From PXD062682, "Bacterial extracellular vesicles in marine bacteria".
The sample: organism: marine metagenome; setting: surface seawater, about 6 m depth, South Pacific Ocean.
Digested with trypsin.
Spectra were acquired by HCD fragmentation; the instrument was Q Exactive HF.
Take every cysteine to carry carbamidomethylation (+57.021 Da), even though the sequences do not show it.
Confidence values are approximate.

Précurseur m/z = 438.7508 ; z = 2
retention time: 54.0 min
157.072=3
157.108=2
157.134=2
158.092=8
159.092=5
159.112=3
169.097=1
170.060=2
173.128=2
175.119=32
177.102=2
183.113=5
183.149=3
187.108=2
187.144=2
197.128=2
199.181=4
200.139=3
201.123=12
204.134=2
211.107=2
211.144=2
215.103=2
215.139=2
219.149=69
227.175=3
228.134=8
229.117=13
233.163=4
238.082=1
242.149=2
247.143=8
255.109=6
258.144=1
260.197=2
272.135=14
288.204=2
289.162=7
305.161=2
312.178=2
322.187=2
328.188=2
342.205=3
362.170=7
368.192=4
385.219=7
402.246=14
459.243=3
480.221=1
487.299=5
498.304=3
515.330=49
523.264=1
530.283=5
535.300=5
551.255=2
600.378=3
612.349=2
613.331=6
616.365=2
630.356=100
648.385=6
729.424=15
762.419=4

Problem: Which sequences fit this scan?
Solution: {"FVDLLNR": "very strong"}

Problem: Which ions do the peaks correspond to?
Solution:
157.108	y1-H2O
158.092	y1-NH3
175.119	y1
187.108	int(VD-CO)
199.181	int(LL-CO)
200.139	int(LN-CO)
201.123	int(DL-CO)
215.103	int(VD)
219.149	a2
227.175	int(LL)
228.134	int(LN)
229.117	int(DL)
247.143	b2
272.135	y2-NH3
289.162	y2
328.188	int(VDL)
362.170	b3
385.219	y3-NH3
402.246	y3
498.304	y4-NH3
515.330	y4
612.349	y5-H2O
613.331	y5-NH3
630.356	y5
729.424	y6

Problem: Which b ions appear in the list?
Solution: b2 and b3.

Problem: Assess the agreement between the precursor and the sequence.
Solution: Expected m/z 438.7505; deviation +0.6 ppm.

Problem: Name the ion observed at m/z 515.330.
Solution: That peak, m/z 515.330, is y4: the last 4 residues (LLNR), charge 1+.